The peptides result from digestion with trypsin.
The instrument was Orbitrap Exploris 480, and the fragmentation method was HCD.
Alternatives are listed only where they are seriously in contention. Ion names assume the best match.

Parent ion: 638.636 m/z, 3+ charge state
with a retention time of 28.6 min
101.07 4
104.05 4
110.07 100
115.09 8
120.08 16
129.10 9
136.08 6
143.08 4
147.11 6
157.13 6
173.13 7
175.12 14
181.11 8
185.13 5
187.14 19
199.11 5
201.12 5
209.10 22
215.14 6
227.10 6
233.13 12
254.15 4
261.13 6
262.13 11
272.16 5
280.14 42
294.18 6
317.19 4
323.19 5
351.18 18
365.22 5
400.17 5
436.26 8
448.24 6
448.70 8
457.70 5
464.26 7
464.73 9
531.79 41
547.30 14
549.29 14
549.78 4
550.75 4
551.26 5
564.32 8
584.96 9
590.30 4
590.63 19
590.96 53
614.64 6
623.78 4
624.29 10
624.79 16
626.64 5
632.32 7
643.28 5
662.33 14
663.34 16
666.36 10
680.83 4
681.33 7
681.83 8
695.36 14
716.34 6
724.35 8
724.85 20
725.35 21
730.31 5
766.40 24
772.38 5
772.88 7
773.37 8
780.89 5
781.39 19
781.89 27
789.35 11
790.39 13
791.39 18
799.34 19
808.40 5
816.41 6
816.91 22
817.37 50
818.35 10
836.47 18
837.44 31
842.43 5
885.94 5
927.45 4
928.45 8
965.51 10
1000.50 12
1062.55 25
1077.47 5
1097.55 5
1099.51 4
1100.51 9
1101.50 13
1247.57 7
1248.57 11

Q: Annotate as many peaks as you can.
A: 101.07 [imm. Q]; 104.05 [imm. M]; 120.08 [imm. F]; 129.10 [y1-H2O]; 136.08 [imm. Y]; 147.11 [y1]; 294.18 [y2]; 365.22 [y3]; 400.17 [b7-H2O++]; 436.26 [y4]; 448.70 [b8-H2O++]; 457.70 [b8++]; 564.32 [y5]; 643.28 [b5]; 695.36 [y6]; 730.31 [b6]; 766.40 [y7]; 799.34 [b7-H2O]; 837.44 [y8]; 1000.50 [y9]; 1077.47 [b9]; 1097.55 [y10]

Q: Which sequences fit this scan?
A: NQRDESSPYAAMQAAFK - confident, 99%